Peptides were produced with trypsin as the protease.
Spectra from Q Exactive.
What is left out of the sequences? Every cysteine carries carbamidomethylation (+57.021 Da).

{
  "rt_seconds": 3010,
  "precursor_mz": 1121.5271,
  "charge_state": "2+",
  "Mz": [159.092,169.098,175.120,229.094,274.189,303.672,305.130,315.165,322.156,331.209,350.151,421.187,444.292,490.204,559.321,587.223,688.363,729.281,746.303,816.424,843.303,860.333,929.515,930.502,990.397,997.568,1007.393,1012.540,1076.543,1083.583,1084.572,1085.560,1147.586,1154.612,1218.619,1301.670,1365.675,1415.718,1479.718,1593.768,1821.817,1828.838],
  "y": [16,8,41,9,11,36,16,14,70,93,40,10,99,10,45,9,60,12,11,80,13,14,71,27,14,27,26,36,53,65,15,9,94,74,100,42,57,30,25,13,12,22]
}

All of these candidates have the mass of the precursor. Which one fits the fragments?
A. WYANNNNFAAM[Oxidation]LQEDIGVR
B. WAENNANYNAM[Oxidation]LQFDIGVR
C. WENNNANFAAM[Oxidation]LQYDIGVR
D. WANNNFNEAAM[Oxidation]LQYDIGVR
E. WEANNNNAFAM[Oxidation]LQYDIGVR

Select A (WYANNNNFAAM[Oxidation]LQEDIGVR). Matched b and y ions by option: 16 for A, 5 for B, 7 for C, 6 for D and 6 for E.

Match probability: 0.99
Interpreted peaks: imm(W) at 159.092 | y1+ at 175.120 | NN internal at 229.094 | y2+ at 274.189 | a2+ at 322.156 | y3+ at 331.209 | b2+ at 350.151 | b3+ at 421.187 | y4+ at 444.292 | NNNF internal at 490.204 | y5+ at 559.321 | y6+ at 688.363 | y7+ at 816.424 | b7-NH3+ at 860.333 | y8+ at 929.515 | b8-NH3+ at 1007.393 | y9-CH4SO+ at 1012.540 | y9+ at 1076.543 | y10-CH4SO+ at 1083.583 | y10+ at 1147.586 | y11-CH4SO+ at 1154.612 | y11+ at 1218.619 | y12+ at 1365.675 | y13+ at 1479.718 | y14+ at 1593.768